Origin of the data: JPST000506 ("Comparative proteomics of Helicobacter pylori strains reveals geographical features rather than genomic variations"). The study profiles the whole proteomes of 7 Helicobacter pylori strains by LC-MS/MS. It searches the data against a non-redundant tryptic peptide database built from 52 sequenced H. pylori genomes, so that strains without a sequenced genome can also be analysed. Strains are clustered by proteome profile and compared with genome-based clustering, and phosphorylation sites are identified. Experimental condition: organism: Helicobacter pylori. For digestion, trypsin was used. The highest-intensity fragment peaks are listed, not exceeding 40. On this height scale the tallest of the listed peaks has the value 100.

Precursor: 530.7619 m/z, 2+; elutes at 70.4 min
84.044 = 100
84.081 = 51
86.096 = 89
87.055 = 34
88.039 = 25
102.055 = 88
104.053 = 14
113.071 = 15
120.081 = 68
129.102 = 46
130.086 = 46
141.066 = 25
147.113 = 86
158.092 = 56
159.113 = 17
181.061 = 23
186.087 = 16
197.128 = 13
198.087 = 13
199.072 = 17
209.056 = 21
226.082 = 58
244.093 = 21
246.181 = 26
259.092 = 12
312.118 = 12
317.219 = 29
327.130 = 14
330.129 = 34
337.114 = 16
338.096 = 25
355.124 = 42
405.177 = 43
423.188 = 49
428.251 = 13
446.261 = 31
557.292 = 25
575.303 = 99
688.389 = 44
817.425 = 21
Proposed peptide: ENEIEEAVK (prob. 0.99)
Modifications: none; Formula: C44H73N11O19; Theoretical neutral mass: 1059.5084 Da; Error: +0.8 ppm; Share of listed intensity explained: 68%; Cleavages seen: 7 of 8; Protein match: Sensor histidine kinase CheAY (cheAY, O25153); Residues: 116-124; Species: Helicobacter pylori; Neutral mass: 1059.509 Da
What each peak is: 147.11 y1; 246.18 y2; 317.22 y3; 446.26 y4; 575.30 y5; 688.39 y6; 817.43 y7; 244.09 b2; 129.10 y1-H2O; 130.09 y1-NH3; 428.25 y4-H2O; 557.29 y5-H2O; 226.08 b2-H2O; 355.12 b3-H2O; 102.06 a1; 259.09 internal EE; 312.12 internal EEA-H2O; 330.13 internal EEA; 84.04 immonium E-H2O; 84.08 immonium K-NH3; 86.10 immonium L/I; 87.06 immonium N